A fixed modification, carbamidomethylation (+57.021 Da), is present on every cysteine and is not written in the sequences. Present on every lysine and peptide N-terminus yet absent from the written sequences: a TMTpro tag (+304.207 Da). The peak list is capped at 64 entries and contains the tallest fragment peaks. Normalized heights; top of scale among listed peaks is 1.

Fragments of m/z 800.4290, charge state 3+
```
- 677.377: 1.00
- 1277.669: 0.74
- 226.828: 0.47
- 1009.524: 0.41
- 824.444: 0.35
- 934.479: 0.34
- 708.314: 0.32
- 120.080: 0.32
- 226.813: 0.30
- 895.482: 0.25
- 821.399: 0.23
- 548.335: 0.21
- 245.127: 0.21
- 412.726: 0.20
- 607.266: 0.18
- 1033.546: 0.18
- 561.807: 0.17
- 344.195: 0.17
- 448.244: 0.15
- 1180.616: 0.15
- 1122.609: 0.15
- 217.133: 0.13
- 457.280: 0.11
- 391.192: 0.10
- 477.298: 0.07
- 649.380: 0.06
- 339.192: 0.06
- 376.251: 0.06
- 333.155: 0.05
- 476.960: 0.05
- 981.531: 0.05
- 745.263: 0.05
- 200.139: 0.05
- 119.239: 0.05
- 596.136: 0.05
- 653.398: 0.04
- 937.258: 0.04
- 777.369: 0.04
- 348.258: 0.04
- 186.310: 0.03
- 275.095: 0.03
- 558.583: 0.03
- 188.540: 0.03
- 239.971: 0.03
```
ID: ATAEFANLPFVLLTSESER
Estimated probability: 99%
Lower-ranked matches: -
Modifications: only the fixed ones
Chemical formula: C102[13C]7H172N24[15N]2O34
Monoisotopic mass: 2398.2705 Da
Mass error: -2.2 ppm
Cleavages seen: 15 of 18
Protein: Response regulatory domain-containing protein (B9G79_07165, A0A1Z3N7D6)
Location: 79-97
Precursor neutral mass: 2398.265 Da
Residues the ladder does not order: S15-E16, S17-R19
Explained peaks: imm(F) 120.08; int PF-CO 217.13; int PF 245.13; int FAN 333.16; int PFV 344.20; a1 348.26; b1 376.25; y3 391.19; int LPFV 457.28; b2 477.30; b3 548.34; y5 607.27; a4 649.38; b4 677.38; y6 708.31; y7 821.40; b5 824.44; b6 895.48; y8 934.48; a7 981.53; b7 1009.52; y9 1033.55; b8 1122.61; y10 1180.62; y11 1277.67

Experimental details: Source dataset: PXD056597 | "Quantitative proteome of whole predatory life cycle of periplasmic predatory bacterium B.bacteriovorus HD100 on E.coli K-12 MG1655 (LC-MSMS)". Derived from Bdellovibrio bacteriovorus HD100. Recorded for this sample: strain: HD100 and K-12 MG1655; material: cell pellet; genotype: wild type; medium: Ca/HEPES buffer. Protease for the digest: trypsin. Which instrument? Orbitrap Fusion Lumos.